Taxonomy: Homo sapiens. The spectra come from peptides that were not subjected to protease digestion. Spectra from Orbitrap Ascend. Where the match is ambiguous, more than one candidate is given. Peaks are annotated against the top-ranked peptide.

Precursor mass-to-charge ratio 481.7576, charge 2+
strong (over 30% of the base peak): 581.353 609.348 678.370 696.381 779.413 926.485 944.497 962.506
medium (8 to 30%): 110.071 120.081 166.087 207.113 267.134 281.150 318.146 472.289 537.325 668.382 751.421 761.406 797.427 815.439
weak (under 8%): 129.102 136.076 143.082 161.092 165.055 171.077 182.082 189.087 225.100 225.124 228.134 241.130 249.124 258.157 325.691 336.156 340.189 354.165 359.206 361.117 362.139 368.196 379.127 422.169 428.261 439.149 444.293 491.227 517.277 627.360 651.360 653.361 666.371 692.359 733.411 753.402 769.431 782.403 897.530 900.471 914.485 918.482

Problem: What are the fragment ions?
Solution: 110.071 immonium H | 120.081 immonium F | 161.092 ST-CO internal | 166.087 y1 | 171.077 ST-H2O internal | 189.087 ST internal | 225.100 HS internal | 228.134 b4-NH3^2 | 241.130 b2-NH3 | 249.124 y2-H2O | 258.157 b2 | 267.134 y2 | 336.156 y3-H2O | 354.165 y3 | 359.206 b3 | 444.293 a4 | 472.289 b4 | 491.227 y4 | 581.353 a5 | 609.348 b5 | 668.382 a6 | 678.370 b6-H2O | 696.381 b6 | 769.431 a7 | 779.413 b7-H2O | 797.427 b7 | 962.506 precursor

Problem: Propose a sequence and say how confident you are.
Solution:
1) TRTLHSTF	0.99

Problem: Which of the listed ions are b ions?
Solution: b2, b3, b4, b5, b6 and b7.